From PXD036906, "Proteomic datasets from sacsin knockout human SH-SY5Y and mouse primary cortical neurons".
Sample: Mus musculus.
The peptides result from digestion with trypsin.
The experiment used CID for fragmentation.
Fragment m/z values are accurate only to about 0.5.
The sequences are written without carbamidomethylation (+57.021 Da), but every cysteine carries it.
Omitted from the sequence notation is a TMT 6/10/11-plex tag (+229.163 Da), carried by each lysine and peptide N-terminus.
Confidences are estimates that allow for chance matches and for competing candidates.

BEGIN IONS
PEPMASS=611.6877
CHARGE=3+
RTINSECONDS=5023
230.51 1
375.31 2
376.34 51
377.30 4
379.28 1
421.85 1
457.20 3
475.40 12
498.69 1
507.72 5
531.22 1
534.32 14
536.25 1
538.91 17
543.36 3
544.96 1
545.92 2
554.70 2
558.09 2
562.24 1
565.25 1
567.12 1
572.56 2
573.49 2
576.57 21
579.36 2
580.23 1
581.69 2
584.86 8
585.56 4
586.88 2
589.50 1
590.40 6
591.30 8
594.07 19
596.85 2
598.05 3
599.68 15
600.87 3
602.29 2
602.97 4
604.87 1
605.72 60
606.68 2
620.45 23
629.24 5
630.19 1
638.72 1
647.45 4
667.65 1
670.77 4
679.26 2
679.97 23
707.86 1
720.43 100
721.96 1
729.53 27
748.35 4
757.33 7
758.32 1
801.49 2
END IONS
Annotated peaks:
- y_1 +K, 376.34
- y_2 +V, 475.40
- y_3 +T, 576.57
- y_4 +A, 647.45
- y_5 +T, 748.35
- y_11 2+, 602.97
- b_10 2+, 507.72
- b_11 2+ +A, 543.36
- b_14 2+ +TAT, 679.97
- b_15 2+ +V, 729.53
- b_11-H2O 2+, 534.32
- b_12-H2O 2+, 584.86
- b_13-H2O 2+, 620.45
- b_15-H2O 2+, 720.43
- b_12 2+ or y_11-H2O 2+, 594.07
- precursor-H2O 3+, 605.72
- y_1 13C, 377.30
Putative peptide: DAAAAAAAATATATVK 99%
Elemental formula: C73[13C]8H139N19[15N]2O26; Theoretical neutral mass: 1832.0409 Da; Mass error: +0.2 ppm; Cleavages seen: 7 of 15; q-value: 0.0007; From protein: OTU domain-containing protein 7A (Otud7a, Q8R554); Taxon: Mus musculus; Neutral mass: 1832.041 Da; Residues whose order the peaks leave open: D1-A5, A6-T10